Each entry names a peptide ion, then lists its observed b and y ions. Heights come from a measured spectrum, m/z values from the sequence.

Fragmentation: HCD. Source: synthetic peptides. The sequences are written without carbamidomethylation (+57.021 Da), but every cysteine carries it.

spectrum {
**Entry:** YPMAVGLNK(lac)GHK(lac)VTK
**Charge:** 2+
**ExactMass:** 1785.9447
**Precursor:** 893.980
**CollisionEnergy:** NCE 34
        Mass     height %        label
======================================
      147.11         12.1           y1
      248.16         18.2           y2
      261.12         39.8           b2
      347.23         13.7           y3
      392.16         22.3           b3
      463.20         49.9           b4
      547.34         20.2           y4
      562.27         12.5           b5
      613.35          5.5      y10(2+)
      619.29          5.9           b6
      620.81          3.7      b11(2+)
      662.88          8.5      y11(2+)
      684.40         12.1           y5
      698.40          4.8      y12(2+)
      720.87         10.1      b12(2+)
      741.43         23.1           y6
      763.92          3.7      y13(2+)
      812.45         25.8      y14(2+)
      941.54         20.5           y7
     1055.58         32.2           y8
     1168.67         13.2           y9
     1225.69        100.0          y10
     1240.61          4.3          b11
     1324.76         41.4          y11
     1395.80         35.6          y12
     1440.73          8.1          b12
     1526.84         25.7          y13
     1539.80          3.8          b13
}

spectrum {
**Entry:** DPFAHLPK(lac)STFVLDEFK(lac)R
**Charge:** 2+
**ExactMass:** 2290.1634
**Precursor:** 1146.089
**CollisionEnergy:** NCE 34
        Mass     height %        label
======================================
      175.12          6.2           y1
      213.09          2.8           b2
      360.16         10.3           b3
      375.24          1.3           y2
      431.19         11.8           b4
      522.30          6.0           y3
      568.25         31.9           b5
      651.35         25.2           y4
      681.34         27.7           b6
      766.37          3.5           y5
      778.39          0.8           b7
      805.92          4.6      y12(2+)
      862.47          1.0      y13(2+)
      879.46          4.1           y6
      931.00          1.9      y14(2+)
      966.51          1.2      y15(2+)
      978.50          3.3           b8
      978.53          3.3           y7
     1088.58          6.8      y17(2+)
     1125.59          3.9           y8
     1226.64          4.3           y9
     1313.65          8.8          b11
     1313.67          8.8          y10
     1513.79          3.4          y11
     1525.80          0.7          b13
     1610.84        100.0          y12
     1640.83          0.9          b14
     1723.93         13.7          y13
     1860.99          4.2          y14
     1932.02          0.9          y15
}

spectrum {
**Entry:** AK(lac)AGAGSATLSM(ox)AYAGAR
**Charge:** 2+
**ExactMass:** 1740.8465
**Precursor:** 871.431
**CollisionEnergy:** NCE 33
        Mass     height %        label
======================================
      175.12         23.2           y1
      272.16        100.0           b2
      303.18         22.0           y3
      343.20         43.7           b3
      374.21         17.5           y4
      400.22         24.3           b4
      471.26         10.3           b5
      528.28          4.2           b6
      537.28         14.8           y5
      608.32         18.8           y6
      755.35          8.7           y7
      842.38         34.5           y8
      955.47         17.5           y9
     1056.51         36.0          y10
     1127.55         24.1          y11
     1214.58         17.3          y12
     1271.60         52.5          y13
     1342.64         12.3          y14
     1399.66         42.3          y15
     1470.70         34.0          y16
}

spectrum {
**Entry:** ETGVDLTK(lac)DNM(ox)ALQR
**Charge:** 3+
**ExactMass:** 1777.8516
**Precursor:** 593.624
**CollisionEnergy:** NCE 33
        Mass     height %        label
======================================
      175.12         81.1           y1
      231.10         18.0           b2
      288.12          8.6           b3
      303.18         73.9           y2
      317.67          3.9       y5(2+)
      374.69          3.1       y6(2+)
      387.19          6.3           b4
      416.26         67.3           y3
      487.30        100.0           y4
      502.21          7.3           b5
      532.26         11.1       y8(2+)
      582.79         10.1       y9(2+)
      615.30          7.3           b6
      634.33         24.9           y5
      639.33         43.1      y10(2+)
      716.35          4.1           b7
      748.38         36.0           y6
      863.40         87.8           y7
      916.46          2.6           b8
     1063.52         29.8           y8
     1164.57         14.7           y9
}

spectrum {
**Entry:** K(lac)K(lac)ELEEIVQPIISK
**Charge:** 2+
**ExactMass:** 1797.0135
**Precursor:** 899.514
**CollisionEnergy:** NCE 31
        Mass     height %        label
======================================
      147.11          9.2           y1
      234.14         37.9           y2
      347.23         28.4           y3
      401.24         79.6           b2
      460.31          3.9           y4
      507.77          5.1       b7(2+)
      530.28         67.9           b3
      557.31          5.4       b8(2+)
      557.37        100.0           y5
      578.33          0.2      y10(2+)
      621.33          0.3       b9(2+)
      643.37         18.8           b4
      669.86          1.4      b10(2+)
      685.42         16.2           y6
      772.41         10.4           b5
      784.49         19.3           y7
      826.46          0.6      b13(2+)
      897.58         13.4           y8
      901.45         15.5           b6
     1014.54         11.5           b7
     1026.62         20.3           y9
     1113.60          8.7           b8
     1155.66         20.1          y10
     1241.66          6.6           b9
     1268.75         16.7          y11
     1338.72          0.2          b10
     1397.79         27.4          y12
     1564.88          0.1          b12
     1597.90          3.9          y13
}

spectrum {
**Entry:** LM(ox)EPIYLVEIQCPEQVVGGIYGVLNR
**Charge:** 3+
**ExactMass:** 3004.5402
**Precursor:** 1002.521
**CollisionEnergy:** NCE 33
        Mass     height %        label
======================================
      175.12         20.2           y1
      261.13         13.7           b2
      289.16          9.2           y2
      390.17         13.7           b3
      402.25         17.9           y3
      487.22          3.8           b4
      558.34         24.5           y5
      600.31          8.6           b5
      721.40         38.8           y6
      763.37         19.9           b6
      834.48          5.3           y7
      876.45         24.2           b7
      891.50         23.9           y8
      948.53        100.0           y9
      975.52         24.2           b8
     1047.59         98.8          y10
     1104.56         13.5           b9
     1146.66         31.2          y11
     1217.65          7.4          b10
     1274.72         14.5          y12
     1500.82         40.5          y14
}

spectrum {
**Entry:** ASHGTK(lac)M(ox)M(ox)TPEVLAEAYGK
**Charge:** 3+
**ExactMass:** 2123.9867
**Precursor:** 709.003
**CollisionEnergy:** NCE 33
        Mass     height %        label
======================================
      147.11         14.4           y1
      204.13         21.6           y2
      296.14          9.1           b3
      327.66         11.2       b6(2+)
      353.16          5.6           b4
      367.20         29.2           y3
      401.18         39.8       b7(2+)
      438.23         30.1           y4
      454.20          7.0           b5
      474.70         18.1       b8(2+)
      525.22          7.0       b9(2+)
      538.78         26.7      y10(2+)
      567.28         23.1           y5
      589.31          4.1      y11(2+)
      638.31         50.1           y6
      654.32         26.0           b6
      751.40         52.3           y7
      801.36         30.8           b7
      850.47         35.1           y8
      948.39          9.2           b8
      979.51         23.7           y9
     1049.44         15.4           b9
     1076.56        100.0          y10
     1177.61          9.9          y11
}

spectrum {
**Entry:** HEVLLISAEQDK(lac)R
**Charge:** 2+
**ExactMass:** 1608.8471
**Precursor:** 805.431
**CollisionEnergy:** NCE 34
        Mass     height %        label
======================================
      175.12         27.2           y1
      267.11        100.0           b2
      353.22          3.5       b6(2+)
      366.18         52.5           b3
      375.24         67.1           y2
      479.26         43.6           b4
      490.26          3.9           y3
      592.35         31.4           b5
      618.32          6.8      b11(2+)
      618.32          6.8           y4
      705.43         10.8           b6
      747.36          8.1           y5
      792.46          3.9           b7
      818.40         17.8           y6
      905.43         71.8           y7
     1018.52         69.9           y8
     1131.60         54.4           y9
     1244.68         49.9          y10
     1343.75         66.8          y11
     1472.80         24.1          y12
}